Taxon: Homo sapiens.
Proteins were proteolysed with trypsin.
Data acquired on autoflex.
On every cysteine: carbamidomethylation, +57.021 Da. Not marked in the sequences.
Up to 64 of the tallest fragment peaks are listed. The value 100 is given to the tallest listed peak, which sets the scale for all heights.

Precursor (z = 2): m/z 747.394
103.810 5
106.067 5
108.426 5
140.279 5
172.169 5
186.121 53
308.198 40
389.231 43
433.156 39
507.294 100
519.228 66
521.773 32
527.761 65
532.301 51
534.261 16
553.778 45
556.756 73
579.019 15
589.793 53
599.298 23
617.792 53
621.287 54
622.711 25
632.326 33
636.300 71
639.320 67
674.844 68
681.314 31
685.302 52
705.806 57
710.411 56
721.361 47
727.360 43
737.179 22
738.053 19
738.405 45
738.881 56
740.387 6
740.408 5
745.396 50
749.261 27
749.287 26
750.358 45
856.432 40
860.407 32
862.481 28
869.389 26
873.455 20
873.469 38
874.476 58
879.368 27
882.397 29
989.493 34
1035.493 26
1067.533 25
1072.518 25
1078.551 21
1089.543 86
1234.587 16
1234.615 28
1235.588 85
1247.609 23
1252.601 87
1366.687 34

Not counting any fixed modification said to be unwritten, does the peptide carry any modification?
No, nothing to report.

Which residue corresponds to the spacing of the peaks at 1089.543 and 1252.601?
The gap equals 163.058 and corresponds to tyrosine (Y), which has a residue mass of 163.063.

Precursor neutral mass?
With 1.00728 as the proton mass, (m/z − 1.00728) × 2 = 1492.773 Da.

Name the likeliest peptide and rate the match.
  KIYTDQLNEEIK (confident, 99%)

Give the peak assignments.
1252.601 [y10], 1089.543 [y9], 1235.588 [y10-NH3], 674.844 [y11-NH3++], 738.881 [precursor-NH3++], 617.792 [b10++], 745.396 [y6], 738.405 [precursor-H2O++], 856.432 [y7-NH3], 873.469 [y7], 632.326 [y5], 862.481 [b7], 1072.518 [y9-NH3], 1234.587 [b10]

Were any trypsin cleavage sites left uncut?
1, after K1.

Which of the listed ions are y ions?
y5, y6, y7, y9 and y10.

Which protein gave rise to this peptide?
GTPase IMAP family member 7 (GIMAP7, Q8NHV1), residues 222 to 233.